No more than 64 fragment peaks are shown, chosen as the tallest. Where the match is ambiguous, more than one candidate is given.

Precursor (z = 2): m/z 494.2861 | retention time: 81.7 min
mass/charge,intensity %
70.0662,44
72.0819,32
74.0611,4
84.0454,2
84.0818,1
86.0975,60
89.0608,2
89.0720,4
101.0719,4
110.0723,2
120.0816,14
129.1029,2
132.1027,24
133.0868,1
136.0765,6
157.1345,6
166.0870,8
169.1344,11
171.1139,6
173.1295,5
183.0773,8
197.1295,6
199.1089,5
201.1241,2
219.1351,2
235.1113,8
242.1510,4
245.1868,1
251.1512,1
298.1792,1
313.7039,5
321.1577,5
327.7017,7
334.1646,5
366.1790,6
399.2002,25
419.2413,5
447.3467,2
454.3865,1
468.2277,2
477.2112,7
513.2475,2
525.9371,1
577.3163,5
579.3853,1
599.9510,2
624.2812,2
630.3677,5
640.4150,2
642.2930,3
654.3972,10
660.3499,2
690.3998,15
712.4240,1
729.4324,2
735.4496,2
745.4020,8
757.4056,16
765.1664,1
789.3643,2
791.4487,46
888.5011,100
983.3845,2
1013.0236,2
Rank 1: VPTLRSVCL (confidence 0.99)
Molecular formula: C43H78N12O12S; Calculated mass: 986.5583 Da; Mass error: -0.6 ppm; Intensity explained: 67%; Cleavages seen: 7 of 8; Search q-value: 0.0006; Protein: SWI/SNF-related matrix-associated actin-dependent regulator of chromatin subfamily A member 5 (SMARCA5, O60264); Observed mass: 986.558 Da
Peak annotations: 888.5011 -> y8, 86.0975 -> immonium L/I, 791.4487 -> y7, 70.0662 -> immonium P, 72.0819 -> immonium V, 132.1027 -> y1, 690.3998 -> y6, 169.1344 -> a2, 654.3972 -> b6, 235.1113 -> y2, 327.7017 -> b6²⁺, 197.1295 -> b2, 171.1139 -> int PT-CO, 577.3163 -> y5, 199.1089 -> int PT, 74.0611 -> immonium T, 735.4496 -> b7-H2O, 298.1792 -> b3

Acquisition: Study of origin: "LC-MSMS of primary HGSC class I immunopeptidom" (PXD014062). Derived from Homo sapiens. The sample: material: ovarian tumor tissue; clinical group: high-grade serous ovarian carcinoma; extract: MHC class I immunoprecipitated peptides (W6/32). No protease was used to prepare these peptides. MS used: Q Exactive HF.